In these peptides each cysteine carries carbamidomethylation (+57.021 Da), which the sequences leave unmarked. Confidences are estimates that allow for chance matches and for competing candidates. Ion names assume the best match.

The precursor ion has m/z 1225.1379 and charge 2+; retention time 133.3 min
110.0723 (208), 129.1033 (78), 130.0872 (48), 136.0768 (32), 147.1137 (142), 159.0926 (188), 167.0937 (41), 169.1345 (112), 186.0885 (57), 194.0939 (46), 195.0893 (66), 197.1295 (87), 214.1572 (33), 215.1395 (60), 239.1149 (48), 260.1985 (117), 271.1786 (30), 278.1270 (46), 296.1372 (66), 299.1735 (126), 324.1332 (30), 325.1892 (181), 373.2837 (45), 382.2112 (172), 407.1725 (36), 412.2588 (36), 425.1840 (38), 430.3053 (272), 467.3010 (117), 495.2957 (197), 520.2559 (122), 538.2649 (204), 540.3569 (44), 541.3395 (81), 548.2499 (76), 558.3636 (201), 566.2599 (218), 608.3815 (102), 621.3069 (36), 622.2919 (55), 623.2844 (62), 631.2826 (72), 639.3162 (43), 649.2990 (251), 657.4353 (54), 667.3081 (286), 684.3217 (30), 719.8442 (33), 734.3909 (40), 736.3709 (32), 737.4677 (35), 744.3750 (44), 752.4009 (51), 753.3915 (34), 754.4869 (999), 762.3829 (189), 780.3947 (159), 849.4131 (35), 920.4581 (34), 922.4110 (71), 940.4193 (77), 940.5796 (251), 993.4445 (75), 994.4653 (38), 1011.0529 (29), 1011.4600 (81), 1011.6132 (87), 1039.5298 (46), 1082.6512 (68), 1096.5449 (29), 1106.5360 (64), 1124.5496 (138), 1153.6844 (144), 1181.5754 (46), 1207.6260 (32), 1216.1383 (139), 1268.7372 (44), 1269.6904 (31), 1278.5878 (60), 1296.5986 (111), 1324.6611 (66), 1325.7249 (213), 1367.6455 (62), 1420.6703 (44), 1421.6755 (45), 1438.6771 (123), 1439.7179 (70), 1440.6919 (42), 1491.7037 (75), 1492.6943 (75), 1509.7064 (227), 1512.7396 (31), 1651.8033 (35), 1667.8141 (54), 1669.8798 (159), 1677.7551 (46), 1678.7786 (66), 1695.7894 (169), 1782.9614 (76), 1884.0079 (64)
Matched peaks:
y1 147.1137
y2 260.1985
y3 373.2837
y4 430.3053
y5 558.3636
y6 657.4353
y7 754.4869
y8 940.5796
y9 1011.6132
y10 1082.6512
y11 1153.6844
y13 1325.7249
y16 1669.8798
y17 1782.9614
y18 1884.0079
y19++ 1011.0529
b5 566.2599
b6 667.3081
b7 780.3947
b8 940.4193
b9 1011.4600
b10 1124.5496
b11 1181.5754
b12 1296.5986
b13 1367.6455
b13++ 684.3217
b14 1438.6771
b14++ 719.8442
b15 1509.7064
b16 1695.7894
y1-H2O 129.1033
y1-NH3 130.0872
y5-NH3 541.3395
y7-NH3 737.4677
b5-H2O 548.2499
b6-H2O 649.2990
b7-H2O 762.3829
b8-H2O 922.4110
b9-H2O 993.4445
b10-H2O 1106.5360
b12-H2O 1278.5878
b14-H2O 1420.6703
b15-H2O 1491.7037
b16-H2O 1677.7551
a2 215.1395
a5 538.2649
a6 639.3162
a7 752.4009
prec-H2O++ 1216.1383
int. GH-CO 167.0937
int. PV-CO 169.1345
int. QG 186.0885
int. GH 195.0893
int. PV 197.1295
int. HT 239.1149
int. GHT-H2O 278.1270
int. GHT 296.1372
int. QGL 299.1735
int. EGH 324.1332
int. PVQ 325.1892
int. PVQG 382.2112
int. QGLI 412.2588
int. EGHT 425.1840
int. PVQGL 495.2957
int. PVQGLI 608.3815
immonium H 110.0723
immonium W 159.0926
b14-H2O 13C 1421.6755
b15-H2O 13C 1492.6943
Putative peptide: EIEGHTICALGDAAAWPVQGLIK
ID confidence: very high
Mods: only the fixed ones | Molecular formula: C109H173N29O33S | Precursor mass error: +5.8 ppm | Backbone bonds with an ion: 19 of 22 | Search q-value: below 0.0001 | Protein: NADH dehydrogenase [ubiquinone] flavoprotein 1, mitochondrial (NDH51, Q59TD5) | Protein's organism: Candida albicans

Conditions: Organism: Candida albicans. Recorded for this sample: material: isolated mitochondria; extract: FASP trypsin digest. Protein digestion was performed with trypsin. The instrument in this experiment was LTQ Orbitrap Elite; ions were fragmented by HCD.